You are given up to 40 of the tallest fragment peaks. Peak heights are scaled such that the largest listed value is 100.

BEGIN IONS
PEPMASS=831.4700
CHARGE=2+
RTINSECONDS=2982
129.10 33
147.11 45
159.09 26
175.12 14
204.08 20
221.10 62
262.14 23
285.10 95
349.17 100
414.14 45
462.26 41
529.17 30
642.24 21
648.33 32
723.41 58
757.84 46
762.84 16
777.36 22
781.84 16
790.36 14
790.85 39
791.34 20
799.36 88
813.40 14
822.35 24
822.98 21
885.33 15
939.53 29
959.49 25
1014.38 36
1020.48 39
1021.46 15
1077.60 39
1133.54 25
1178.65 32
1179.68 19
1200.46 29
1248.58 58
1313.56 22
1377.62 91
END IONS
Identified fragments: y1 (175.12), y7 (723.41), b10 (939.53), y11 (1077.60), y12 (1178.65)
Likeliest peptide: KGQGLTGPSLPPGTPVR (prob. 0.90)
PTMs: none
Molecular formula: C73H124N22O22
Monoisotopic mass: 1660.9261 Da
Mass error: -0.4 ppm
Matched intensity: 12%
Protein: Peroxisomal bifunctional enzyme (Ehhadh, P07896)
Another precursor seems to contribute: M[Oxidation]HEDINEEWISDK [z=2] - y1 (147.11), y2 (262.14), b2 (285.10), y3 (349.17), b3 (414.14), y4 (462.26), b4 (529.17), y5 (648.33), b8 (1014.38), y9 (1133.54), b9 (1200.46), y10 (1248.58), y11 (1377.62)

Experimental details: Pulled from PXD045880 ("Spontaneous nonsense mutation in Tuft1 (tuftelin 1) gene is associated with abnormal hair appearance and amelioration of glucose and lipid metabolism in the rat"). The sample comes from Rattus norvegicus. Recorded for this sample: strain: BXH6 recombinant inbred; material: liver; genotype: wild type. For digestion, trypsin was used. Mass spectrometer Orbitrap Exploris 480, fragmentation HCD.